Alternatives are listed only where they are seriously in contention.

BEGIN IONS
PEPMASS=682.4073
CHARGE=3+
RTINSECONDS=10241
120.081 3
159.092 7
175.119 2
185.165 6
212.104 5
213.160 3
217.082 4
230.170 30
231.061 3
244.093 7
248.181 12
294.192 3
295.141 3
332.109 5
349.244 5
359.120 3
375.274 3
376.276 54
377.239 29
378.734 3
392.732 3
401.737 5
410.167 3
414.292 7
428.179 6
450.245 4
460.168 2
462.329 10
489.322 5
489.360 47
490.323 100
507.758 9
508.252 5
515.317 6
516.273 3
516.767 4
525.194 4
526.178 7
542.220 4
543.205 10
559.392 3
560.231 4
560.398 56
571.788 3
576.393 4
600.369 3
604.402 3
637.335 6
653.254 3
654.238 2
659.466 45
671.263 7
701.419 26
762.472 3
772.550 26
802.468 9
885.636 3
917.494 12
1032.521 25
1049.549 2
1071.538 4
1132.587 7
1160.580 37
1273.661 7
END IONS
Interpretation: (+229.16)-FIPNTDDQIIVALK(+229.16)
Certainty: 0.99
Other possibilities: none
Formula: C89[13C]8H159N19[15N]2O26
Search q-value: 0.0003
Protein: Soluble calcium-activated nucleotidase 1 (CANT1, Q8WVQ1)
Observed mass: 2044.200 Da
Matched peaks: 490.323 is b2, 560.398 is y3, 376.276 is y1, 489.360 is y2, 659.466 is y4, 1160.580 is b8, 230.170 is whole tag, 377.239 is b1, 772.550 is y5, 701.419 is b4, 1032.521 is b7, 917.494 is b6, 462.329 is a2, 543.205 is internal PNTDD, 802.468 is b5, 671.263 is internal PNTDDQ, 244.093 is internal DQ, 1132.587 is a8, 1273.661 is b9, 428.179 is internal PNTD, 185.165 is internal IV-CO, 349.244 is a1, 332.109 is internal TDD, 212.104 is internal PN, 217.082 is internal TD, 231.061 is internal DD, 213.160 is internal IV, 359.120 is internal DDQ, 885.636 is y6, 120.081 is imm F, 460.168 is internal TDDQ

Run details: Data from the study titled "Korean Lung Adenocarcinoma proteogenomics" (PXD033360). Species sampled: Homo sapiens. Sample conditions: material: lung tissue; clinical group: never-smoker lung adenocarcinoma without EGFR or ALK alteration; extract: tryptic peptides, high-pH reversed-phase fraction, global proteome; fraction: 11. Cleaved with trypsin. Instrument and fragmentation method: Q Exactive, HCD.